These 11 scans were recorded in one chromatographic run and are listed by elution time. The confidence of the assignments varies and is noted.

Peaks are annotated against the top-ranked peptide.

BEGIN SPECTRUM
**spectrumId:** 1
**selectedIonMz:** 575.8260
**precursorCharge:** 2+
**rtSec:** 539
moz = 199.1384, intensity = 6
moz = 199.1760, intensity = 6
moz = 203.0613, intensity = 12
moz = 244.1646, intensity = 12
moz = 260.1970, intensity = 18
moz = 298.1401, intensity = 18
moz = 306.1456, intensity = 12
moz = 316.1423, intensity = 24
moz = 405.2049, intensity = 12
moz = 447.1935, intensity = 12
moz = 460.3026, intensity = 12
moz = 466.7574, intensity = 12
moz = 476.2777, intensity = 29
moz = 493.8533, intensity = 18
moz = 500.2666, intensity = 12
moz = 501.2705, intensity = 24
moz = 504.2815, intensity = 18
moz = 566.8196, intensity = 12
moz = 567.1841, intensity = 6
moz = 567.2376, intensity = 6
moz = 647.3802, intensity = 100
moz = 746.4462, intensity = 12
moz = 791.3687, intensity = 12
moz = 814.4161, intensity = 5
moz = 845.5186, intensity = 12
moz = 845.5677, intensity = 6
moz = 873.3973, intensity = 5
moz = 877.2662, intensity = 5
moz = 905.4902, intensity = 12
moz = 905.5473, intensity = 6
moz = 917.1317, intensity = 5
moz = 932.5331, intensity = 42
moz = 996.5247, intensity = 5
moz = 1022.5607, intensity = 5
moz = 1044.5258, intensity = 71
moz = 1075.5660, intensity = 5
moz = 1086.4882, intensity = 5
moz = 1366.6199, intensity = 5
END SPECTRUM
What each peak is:
- b3, 306.1456
- internal PSSTK, 501.2705
- b5, 504.2815
- p-H2O++, 566.8196
- y6, 647.3802
- y7, 746.4462
- y8, 845.5186
- y9, 932.5331
Proposed peptides:
* FASVVPSSTKK - fairly high, 90%
Calculated monoisotopic mass: 1149.6394 Da

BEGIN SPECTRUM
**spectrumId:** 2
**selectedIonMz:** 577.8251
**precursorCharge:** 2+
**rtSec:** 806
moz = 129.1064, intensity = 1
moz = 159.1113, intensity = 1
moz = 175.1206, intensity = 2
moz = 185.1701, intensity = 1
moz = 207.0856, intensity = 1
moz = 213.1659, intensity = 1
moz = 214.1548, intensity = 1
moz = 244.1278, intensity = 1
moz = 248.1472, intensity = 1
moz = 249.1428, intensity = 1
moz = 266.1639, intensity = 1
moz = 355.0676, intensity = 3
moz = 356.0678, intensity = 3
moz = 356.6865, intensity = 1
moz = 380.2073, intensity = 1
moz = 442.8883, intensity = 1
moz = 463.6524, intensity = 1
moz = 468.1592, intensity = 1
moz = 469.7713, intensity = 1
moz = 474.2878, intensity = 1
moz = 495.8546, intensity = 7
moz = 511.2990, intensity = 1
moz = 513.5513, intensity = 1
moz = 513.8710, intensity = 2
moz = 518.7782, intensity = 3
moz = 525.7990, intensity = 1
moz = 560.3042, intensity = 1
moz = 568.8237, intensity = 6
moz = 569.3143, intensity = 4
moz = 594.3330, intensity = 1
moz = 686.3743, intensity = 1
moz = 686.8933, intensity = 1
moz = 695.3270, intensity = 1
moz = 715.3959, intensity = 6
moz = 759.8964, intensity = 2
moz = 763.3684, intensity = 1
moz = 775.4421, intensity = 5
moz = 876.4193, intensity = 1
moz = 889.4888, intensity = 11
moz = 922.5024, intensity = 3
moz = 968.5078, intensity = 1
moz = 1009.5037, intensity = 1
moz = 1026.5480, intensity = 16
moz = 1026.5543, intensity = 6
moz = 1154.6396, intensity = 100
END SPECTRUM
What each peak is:
- y1, 175.1206
- b2-H2O, 248.1472
- b2, 266.1639
- b3, 380.2073
- y3, 474.2878
- p-H2O++, 568.8237
- p-NH3++, 569.3143
- b5, 594.3330
- y6, 775.4421
- y7, 889.4888
- y8-NH3, 1009.5037
- y8, 1026.5480
Proposed peptides:
* KHNTLSLWR - high, 99%
Calculated monoisotopic mass: 1153.6356 Da

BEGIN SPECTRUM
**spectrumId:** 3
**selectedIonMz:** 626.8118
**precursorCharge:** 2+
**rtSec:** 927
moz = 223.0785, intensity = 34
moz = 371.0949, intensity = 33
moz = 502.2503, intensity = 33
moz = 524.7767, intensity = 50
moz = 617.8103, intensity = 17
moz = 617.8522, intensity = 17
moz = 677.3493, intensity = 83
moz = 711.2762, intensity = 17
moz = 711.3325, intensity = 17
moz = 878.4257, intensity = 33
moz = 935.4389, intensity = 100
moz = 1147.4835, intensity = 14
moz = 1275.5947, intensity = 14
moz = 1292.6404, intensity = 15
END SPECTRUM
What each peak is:
- y11++, 524.7767
- p-H2O++, 617.8103
- y7, 677.3493
- y9, 878.4257
- y10, 935.4389
Proposed peptides:
* FGLGNSGSIDSAK - fairly high, 90%
Calculated monoisotopic mass: 1251.6095 Da

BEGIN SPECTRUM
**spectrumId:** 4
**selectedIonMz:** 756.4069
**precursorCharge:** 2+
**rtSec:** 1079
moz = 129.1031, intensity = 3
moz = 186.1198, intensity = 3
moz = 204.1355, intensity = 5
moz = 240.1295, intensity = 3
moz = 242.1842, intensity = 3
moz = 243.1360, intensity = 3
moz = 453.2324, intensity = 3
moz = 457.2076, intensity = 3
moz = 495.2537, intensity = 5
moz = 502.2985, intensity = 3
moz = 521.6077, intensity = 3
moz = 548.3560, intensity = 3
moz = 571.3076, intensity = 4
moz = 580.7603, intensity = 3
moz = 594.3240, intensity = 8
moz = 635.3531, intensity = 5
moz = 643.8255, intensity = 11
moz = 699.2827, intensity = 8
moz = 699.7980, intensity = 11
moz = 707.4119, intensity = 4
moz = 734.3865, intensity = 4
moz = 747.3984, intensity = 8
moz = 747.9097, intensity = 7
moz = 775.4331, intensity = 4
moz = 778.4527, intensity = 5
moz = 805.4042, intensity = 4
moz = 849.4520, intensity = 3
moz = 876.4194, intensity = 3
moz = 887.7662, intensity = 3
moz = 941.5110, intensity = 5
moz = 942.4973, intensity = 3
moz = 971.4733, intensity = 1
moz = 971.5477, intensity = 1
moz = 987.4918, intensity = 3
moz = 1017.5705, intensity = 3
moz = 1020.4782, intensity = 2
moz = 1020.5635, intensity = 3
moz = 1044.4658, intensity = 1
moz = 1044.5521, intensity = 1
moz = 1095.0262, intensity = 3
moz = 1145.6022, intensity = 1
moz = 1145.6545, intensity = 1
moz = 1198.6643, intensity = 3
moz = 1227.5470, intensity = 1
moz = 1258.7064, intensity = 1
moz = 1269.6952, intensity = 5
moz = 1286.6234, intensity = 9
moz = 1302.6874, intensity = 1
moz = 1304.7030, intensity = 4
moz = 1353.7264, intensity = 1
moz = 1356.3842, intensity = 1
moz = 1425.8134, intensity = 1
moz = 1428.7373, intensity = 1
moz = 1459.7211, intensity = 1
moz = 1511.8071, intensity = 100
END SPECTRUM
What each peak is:
- y1-H2O, 129.1031
- y2, 204.1355
- b2, 243.1360
- y5, 495.2537
- b5, 571.3076
- y6, 594.3240
- y12++, 635.3531
- y7, 707.4119
- b6, 734.3865
- p-H2O++, 747.3984
- p-NH3++, 747.9097
- y8, 778.4527
- b7, 805.4042
- y9, 941.5110
- b9, 1017.5705
- b11, 1145.6022
- y11, 1198.6643
- y12, 1269.6952
Proposed peptides:
* ELAEKYALVAGYGK - high, 99%
Calculated monoisotopic mass: 1510.8031 Da

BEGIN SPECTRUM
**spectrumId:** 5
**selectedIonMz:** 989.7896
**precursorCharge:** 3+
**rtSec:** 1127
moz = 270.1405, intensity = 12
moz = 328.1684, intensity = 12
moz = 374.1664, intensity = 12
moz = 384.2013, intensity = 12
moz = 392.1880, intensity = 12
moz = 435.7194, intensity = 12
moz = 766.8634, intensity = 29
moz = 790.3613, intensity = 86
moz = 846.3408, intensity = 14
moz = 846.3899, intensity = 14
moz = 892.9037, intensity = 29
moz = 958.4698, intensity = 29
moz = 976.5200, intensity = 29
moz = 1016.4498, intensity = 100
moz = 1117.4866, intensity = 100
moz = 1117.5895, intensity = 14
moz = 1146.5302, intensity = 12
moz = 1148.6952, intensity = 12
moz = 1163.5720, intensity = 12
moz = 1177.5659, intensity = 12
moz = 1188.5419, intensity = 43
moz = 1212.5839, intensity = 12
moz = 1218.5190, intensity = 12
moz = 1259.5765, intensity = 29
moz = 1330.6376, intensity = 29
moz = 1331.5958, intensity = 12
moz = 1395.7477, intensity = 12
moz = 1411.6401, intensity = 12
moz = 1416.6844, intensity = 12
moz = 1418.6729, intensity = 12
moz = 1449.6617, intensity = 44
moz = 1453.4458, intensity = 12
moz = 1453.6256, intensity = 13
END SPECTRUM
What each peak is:
- internal SANT, 374.1664
- b14-H2O++, 766.8634
- y8, 790.3613
- b16-NH3++, 846.3899
- b8-NH3, 958.4698
- y10, 1016.4498
- y11, 1117.4866
- b10, 1177.5659
- y12, 1188.5419
- y13, 1259.5765
- y14, 1330.6376
- b13, 1449.6617
Proposed peptides:
* C(cam)PFKDTLISDSANTSAAATPEPDTDASGK - fairly high, 90%
Calculated monoisotopic mass: 2966.3451 Da

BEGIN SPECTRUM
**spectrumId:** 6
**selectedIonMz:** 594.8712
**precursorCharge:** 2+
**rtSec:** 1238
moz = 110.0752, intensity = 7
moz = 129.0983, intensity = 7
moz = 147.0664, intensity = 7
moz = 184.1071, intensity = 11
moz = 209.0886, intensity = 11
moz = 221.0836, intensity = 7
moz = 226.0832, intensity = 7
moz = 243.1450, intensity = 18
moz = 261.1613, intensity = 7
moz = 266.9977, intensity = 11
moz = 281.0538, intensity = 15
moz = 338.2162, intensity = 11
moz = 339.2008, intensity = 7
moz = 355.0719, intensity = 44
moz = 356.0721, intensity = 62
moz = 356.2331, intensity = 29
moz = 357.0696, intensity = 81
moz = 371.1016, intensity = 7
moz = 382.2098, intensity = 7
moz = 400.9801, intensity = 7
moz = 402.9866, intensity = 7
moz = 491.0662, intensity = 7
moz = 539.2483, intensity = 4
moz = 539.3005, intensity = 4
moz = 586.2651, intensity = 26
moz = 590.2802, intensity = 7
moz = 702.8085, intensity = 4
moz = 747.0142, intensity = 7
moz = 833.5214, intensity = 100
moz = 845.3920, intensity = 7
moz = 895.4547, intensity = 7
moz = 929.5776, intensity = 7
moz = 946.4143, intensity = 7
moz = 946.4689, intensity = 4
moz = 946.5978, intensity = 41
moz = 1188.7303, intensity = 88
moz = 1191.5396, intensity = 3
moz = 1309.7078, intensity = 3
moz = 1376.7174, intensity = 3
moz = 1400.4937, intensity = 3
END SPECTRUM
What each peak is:
- b2, 243.1450
- b3-H2O, 338.2162
- b3-NH3, 339.2008
- b3, 356.2331
- y7, 833.5214
- y8-NH3, 929.5776
- y8, 946.5978
- p, 1188.7303
Proposed peptides:
* NKLPYITVLK - low, 60%

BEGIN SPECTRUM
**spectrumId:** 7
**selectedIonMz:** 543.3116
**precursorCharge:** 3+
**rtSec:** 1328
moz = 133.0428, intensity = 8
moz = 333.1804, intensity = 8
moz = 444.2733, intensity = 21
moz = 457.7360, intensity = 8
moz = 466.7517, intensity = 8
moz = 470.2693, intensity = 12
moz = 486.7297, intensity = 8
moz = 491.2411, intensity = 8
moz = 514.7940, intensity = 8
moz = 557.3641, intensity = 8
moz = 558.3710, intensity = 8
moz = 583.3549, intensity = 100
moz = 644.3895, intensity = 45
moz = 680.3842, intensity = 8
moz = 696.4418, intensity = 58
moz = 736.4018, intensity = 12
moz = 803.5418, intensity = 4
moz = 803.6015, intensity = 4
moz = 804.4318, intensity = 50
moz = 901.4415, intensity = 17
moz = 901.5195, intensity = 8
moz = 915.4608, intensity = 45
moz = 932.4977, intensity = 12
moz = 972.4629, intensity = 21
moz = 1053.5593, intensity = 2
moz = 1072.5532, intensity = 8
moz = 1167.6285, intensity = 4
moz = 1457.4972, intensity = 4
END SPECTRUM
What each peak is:
- immonium C(cam), 133.0428
- y4, 444.2733
- y8-H2O++, 457.7360
- y8++, 466.7517
- b4, 470.2693
- y5, 557.3641
- b5, 583.3549
- y6, 644.3895
- b6, 696.4418
- y7, 804.4318
- y8-NH3, 915.4608
- y8, 932.4977
- b9-H2O, 1053.5593
- b10-NH3, 1167.6285
Proposed peptides:
* AREILIQC(cam)SLPSIK - high, 99%
Calculated monoisotopic mass: 1626.9127 Da

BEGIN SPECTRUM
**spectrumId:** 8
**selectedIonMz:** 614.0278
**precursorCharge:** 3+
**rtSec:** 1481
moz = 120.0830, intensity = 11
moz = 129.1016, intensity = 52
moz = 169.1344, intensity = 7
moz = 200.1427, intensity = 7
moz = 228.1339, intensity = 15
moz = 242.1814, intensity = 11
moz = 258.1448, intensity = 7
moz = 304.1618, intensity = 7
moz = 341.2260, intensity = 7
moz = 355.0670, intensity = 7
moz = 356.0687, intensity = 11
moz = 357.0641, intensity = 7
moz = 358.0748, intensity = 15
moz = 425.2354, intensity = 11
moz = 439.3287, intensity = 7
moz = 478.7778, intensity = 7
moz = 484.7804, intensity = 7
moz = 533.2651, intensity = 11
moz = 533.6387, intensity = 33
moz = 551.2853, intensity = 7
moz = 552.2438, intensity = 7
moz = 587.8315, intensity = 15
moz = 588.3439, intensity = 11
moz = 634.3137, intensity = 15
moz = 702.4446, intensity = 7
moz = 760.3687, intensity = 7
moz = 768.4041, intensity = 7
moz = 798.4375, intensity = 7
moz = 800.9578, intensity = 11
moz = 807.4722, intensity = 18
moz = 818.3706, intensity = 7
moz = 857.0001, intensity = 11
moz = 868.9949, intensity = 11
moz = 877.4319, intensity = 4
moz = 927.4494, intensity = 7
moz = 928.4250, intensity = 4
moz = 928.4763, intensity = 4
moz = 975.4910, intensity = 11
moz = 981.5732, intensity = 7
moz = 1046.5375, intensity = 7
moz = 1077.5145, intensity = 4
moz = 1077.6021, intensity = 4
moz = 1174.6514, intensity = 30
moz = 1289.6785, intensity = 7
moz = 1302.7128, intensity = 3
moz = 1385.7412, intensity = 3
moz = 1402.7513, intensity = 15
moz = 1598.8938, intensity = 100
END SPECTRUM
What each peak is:
- immonium F, 120.0830
- y2, 304.1618
- internal PVID, 425.2354
- y10++, 587.8315
- y9, 1077.6021
- y10, 1174.6514
- y11, 1289.6785
- y12-NH3, 1385.7412
- y12, 1402.7513
- y14, 1598.8938
Proposed peptides:
* KIPVIDPFTQGLKVER - fairly high, 90%
Calculated monoisotopic mass: 1839.0618 Da

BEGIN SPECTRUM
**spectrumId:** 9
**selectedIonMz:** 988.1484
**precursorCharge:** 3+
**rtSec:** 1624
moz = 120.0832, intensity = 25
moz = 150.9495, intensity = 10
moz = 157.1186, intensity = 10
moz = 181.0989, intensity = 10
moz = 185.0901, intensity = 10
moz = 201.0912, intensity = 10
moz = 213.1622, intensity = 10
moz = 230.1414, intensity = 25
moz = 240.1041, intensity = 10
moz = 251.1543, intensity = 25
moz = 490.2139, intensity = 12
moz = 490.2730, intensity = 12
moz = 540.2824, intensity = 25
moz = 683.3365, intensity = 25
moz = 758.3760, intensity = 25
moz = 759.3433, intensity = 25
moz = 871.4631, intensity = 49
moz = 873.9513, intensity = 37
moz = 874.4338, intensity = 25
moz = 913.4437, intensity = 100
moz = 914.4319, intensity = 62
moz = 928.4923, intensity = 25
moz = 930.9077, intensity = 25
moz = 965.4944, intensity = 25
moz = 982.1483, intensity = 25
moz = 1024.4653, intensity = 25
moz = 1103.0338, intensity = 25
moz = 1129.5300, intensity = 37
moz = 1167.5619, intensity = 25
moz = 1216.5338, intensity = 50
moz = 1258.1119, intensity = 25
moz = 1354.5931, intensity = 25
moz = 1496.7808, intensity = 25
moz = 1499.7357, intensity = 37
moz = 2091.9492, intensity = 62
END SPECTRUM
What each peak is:
- immonium F, 120.0832
- y4, 540.2824
- b6, 758.3760
- b7, 871.4631
- b16++, 873.9513
- y7, 913.4437
- b8, 928.4923
- p-H2O+++, 982.1483
- y8-H2O, 1024.4653
- y20++, 1103.0338
- y9, 1129.5300
- y21-H2O++, 1167.5619
- y10, 1216.5338
- y22++, 1258.1119
- y19, 2091.9492
Proposed peptides:
* KGYVYFIGPGAEVDLHSSEPEFTTYR - fairly high, 90%
Calculated monoisotopic mass: 2961.4185 Da

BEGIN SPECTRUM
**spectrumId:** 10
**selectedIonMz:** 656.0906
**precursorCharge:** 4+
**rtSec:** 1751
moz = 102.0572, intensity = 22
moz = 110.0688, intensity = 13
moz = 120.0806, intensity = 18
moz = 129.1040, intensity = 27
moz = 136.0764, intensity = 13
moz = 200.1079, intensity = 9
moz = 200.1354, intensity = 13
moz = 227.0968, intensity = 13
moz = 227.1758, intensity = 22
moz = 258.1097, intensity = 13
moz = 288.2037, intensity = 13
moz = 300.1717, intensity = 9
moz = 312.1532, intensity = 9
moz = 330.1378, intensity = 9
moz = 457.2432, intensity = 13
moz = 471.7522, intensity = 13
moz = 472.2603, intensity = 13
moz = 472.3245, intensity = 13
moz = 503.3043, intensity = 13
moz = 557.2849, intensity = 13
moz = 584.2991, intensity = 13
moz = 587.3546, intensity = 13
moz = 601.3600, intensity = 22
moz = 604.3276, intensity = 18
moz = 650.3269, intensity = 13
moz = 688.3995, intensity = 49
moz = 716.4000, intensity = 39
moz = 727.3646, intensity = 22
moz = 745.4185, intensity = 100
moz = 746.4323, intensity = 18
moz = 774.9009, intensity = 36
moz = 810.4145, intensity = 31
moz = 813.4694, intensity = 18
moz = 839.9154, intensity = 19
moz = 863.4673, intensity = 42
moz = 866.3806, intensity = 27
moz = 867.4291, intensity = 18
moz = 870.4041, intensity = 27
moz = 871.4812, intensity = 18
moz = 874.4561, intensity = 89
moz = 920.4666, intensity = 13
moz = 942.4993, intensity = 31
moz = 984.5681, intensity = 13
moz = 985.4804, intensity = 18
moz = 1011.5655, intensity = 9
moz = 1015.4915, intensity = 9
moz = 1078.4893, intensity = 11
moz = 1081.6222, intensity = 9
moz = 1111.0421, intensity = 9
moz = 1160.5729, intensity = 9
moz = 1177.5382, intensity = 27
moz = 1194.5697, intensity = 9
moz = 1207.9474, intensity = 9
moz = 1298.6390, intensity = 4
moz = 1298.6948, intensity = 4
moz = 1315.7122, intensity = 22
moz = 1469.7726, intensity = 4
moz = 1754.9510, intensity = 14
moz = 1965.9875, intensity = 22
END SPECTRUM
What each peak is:
- immonium H, 110.0688
- y2, 288.2037
- y4, 472.3245
- y5, 601.3600
- y6, 688.3995
- y7, 745.4185
- b13++, 774.9009
- b14++, 810.4145
- b7, 863.4673
- y8, 874.4561
- y9-NH3, 985.4804
- b20++, 1111.0421
Proposed peptides:
* HIQELEIKVAEEEAQEGSEALLR - fairly high, 90%
Calculated monoisotopic mass: 2620.3344 Da
Likely also present: KAFDTSSEPDVKPYLPEEILWR, charge 4, m/z 655.84; its peaks: y7 942.4993, b11 1177.5382, y10 1315.7122, y14 1754.9510

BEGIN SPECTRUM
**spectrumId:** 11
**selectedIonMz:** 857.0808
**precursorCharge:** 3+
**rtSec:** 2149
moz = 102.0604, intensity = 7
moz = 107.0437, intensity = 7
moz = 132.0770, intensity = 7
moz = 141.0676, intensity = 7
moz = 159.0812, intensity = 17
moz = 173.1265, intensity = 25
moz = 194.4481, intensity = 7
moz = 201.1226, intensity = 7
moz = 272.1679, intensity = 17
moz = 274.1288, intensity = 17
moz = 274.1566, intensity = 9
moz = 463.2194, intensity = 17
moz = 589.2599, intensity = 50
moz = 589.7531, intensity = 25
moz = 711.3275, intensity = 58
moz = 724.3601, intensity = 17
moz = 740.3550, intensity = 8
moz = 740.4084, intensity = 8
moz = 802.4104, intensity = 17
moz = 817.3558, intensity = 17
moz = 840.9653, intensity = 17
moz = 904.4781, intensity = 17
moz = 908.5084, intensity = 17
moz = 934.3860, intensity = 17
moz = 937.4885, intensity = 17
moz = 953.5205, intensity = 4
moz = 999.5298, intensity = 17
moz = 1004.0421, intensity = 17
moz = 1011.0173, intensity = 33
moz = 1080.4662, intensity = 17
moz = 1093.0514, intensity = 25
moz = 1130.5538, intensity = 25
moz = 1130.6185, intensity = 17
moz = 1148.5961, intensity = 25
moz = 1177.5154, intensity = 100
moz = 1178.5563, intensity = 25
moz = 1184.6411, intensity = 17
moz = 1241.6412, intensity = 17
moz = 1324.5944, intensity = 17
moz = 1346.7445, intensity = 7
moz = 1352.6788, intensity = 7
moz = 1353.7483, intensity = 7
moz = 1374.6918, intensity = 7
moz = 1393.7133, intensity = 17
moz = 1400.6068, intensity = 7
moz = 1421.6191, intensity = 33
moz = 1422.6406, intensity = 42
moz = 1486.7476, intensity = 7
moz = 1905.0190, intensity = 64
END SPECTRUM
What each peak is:
- b2-H2O, 141.0676
- y10++, 589.2599
- y12++, 711.3275
- b9-H2O, 802.4104
- y9, 1080.4662
- b13, 1148.5961
- y10, 1177.5154
- y11, 1324.5944
- b15-H2O, 1374.6918
- y12, 1421.6191
Proposed peptides:
* GTVGFTGSLSGLAPFPFSC(cam)TYSSTK - low, 60%

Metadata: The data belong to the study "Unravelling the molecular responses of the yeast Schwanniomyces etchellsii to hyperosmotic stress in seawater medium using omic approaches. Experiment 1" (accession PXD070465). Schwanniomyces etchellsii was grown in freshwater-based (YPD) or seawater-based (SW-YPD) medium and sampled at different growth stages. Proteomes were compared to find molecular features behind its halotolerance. The sample: organism: Schwanniomyces etchellsii; strain: CECT 11406; material: yeast cells. Cleaved with trypsin. MS/MS acquired on TripleTOF 6600+.